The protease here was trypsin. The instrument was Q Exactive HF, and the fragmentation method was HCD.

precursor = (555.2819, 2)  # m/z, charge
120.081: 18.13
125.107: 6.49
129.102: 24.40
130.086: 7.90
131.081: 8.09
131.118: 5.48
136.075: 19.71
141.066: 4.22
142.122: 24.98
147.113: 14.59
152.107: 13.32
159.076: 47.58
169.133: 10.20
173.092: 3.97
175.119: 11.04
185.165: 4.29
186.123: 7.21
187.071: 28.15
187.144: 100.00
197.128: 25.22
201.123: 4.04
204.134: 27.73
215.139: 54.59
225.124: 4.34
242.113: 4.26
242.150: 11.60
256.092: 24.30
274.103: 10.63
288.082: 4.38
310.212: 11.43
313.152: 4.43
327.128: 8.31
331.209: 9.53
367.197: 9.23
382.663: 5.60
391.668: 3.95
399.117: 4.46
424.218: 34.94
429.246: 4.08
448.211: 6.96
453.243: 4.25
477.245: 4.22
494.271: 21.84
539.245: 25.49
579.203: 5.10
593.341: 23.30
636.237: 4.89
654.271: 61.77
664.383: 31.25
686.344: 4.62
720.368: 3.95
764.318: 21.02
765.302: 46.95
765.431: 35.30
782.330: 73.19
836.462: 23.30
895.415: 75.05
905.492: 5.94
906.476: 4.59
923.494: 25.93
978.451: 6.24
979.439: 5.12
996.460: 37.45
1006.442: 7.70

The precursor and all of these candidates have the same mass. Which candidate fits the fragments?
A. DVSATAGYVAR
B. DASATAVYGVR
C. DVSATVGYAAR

It is B, DASATAVYGVR.

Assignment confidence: 0.99
Fragment assignments: 175.119 = y1, 331.209 = y3, 494.271 = y4, 593.341 = y5, 664.383 = y6, 765.431 = y7, 836.462 = y8, 923.494 = y9, 187.071 = b2, 274.103 = b3, 477.245 = y4-NH3, 906.476 = y9-NH3, 453.243 = y9-H2O++, 256.092 = b3-H2O, 327.128 = b4-H2O, 159.076 = a2, 136.075 = imm(Y)